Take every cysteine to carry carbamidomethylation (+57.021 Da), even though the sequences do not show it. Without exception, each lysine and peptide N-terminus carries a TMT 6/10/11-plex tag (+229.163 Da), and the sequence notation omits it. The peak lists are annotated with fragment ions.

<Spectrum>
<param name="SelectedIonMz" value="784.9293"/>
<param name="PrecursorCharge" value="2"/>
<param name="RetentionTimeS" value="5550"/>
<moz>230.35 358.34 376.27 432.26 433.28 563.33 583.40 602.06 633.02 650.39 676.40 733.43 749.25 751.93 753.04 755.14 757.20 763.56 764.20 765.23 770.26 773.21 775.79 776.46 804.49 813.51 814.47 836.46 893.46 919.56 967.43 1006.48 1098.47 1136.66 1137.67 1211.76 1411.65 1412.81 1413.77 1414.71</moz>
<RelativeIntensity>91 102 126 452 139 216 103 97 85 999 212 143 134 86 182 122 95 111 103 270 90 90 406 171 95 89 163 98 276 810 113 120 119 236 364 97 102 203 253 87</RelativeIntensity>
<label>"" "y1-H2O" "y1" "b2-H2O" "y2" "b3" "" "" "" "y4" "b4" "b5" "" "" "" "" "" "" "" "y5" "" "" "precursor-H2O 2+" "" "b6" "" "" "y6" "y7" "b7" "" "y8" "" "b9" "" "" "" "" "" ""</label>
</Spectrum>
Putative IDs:
1. YGLIGAN(+0.98)GCGK, probability 99%
Modifications: deamidation on N7; Formula: C63[13C]8H115N15[15N]2O20S; Mass error: +0.4 ppm; Matched intensity: 60%; From protein: ABC transporter F family member 1 (PAPYR_3329, A0ABQ8UQK7); Position in protein: 1117-1127

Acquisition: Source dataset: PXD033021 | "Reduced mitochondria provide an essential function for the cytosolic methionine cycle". This one is from Paratrimastix pyriformis. Conditions of this sample: material: cells; tmt channels: differential centrifugation subcellular fractions (LOPIT). The peptides result from digestion with trypsin. Instrument used: Orbitrap Fusion. Fragmentation used: CID. Fragment masses are of low resolution, good to about 0.5 m/z.